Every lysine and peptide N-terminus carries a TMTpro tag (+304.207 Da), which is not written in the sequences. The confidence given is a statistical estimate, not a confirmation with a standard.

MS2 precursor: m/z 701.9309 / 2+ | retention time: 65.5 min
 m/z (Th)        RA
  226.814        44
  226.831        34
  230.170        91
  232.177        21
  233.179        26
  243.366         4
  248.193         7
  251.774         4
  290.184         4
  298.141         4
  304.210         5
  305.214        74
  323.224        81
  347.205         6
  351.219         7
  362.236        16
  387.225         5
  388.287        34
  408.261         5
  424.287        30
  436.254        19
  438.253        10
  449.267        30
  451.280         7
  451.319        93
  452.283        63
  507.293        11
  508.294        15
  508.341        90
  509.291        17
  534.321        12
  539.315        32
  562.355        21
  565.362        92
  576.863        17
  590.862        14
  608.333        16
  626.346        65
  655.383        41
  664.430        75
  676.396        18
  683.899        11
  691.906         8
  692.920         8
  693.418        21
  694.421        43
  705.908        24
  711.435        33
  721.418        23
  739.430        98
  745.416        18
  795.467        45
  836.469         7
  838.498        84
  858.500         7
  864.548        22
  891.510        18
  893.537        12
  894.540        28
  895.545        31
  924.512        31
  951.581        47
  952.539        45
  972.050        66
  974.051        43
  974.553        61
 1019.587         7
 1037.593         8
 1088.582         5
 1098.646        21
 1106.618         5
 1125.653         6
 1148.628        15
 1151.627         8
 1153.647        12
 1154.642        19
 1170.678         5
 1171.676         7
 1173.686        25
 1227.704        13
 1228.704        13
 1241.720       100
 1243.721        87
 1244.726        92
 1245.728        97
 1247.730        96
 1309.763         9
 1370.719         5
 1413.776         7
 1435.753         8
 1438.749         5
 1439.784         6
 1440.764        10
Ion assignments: y1 451.319, y2 565.362, y3 664.430, y5 864.548, y6 951.581, b1 452.283, b2 539.315, b3 626.346, b4 739.430, b5 838.498, b6 952.539, b3-18 608.333, b4-18 721.418, a1 424.287, a4 711.435, precursor-18^2 692.920, precursor-17^2 693.418, int. SSIV 387.225, whole tag 305.214
Shortlist:
  FSSIVNK: 99%
Modified residues: only the fixed ones
Formula: C52[13C]14H109N11[15N]4O17
Backbone bonds with an ion: 6 of 6
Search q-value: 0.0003
From protein: Uncharacterized protein (Bd0641, Q6MQ44)
Observed mass: 1401.847 Da
Order taken from the database: none

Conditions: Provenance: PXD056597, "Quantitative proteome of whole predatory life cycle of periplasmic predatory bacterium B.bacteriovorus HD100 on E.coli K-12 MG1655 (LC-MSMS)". The sample was sourced from Bdellovibrio bacteriovorus HD100. Digestion protease: trypsin. MS instrument: Orbitrap Fusion Lumos.